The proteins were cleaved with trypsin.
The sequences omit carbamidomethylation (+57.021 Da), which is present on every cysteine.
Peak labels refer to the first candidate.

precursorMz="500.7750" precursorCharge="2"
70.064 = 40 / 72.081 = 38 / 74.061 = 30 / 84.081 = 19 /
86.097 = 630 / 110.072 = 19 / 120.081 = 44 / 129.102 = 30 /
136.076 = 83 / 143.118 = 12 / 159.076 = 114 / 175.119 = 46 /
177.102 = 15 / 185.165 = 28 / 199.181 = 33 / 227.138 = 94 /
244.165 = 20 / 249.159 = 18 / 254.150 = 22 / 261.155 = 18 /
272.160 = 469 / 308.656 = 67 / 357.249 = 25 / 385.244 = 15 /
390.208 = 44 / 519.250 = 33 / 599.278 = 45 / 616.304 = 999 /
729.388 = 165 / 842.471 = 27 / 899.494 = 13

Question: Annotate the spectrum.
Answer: 175.119: y(1), 390.208: y(3), 519.250: y(4), 616.304: y(5), 308.656: y(5)²⁺, 729.388: y(6), 842.471: y(7), 899.494: y(8), 159.076: b(2), 272.160: b(3), 385.244: b(4), 599.278: y(5)-NH3, 254.150: b(3)-H2O, 74.061: a(1), 244.165: a(3), 357.249: a(4), 70.064: immonium P, 86.097: immonium L/I

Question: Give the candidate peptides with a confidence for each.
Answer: TGLLPENTR [99%]

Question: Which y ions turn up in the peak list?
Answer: y1, y3, y4, y5, y6, y7 and y8.

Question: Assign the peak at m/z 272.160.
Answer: That peak, m/z 272.160, is b(3): the first 3 residues (TGL), charge 1+.

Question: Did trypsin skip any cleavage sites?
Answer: It has none.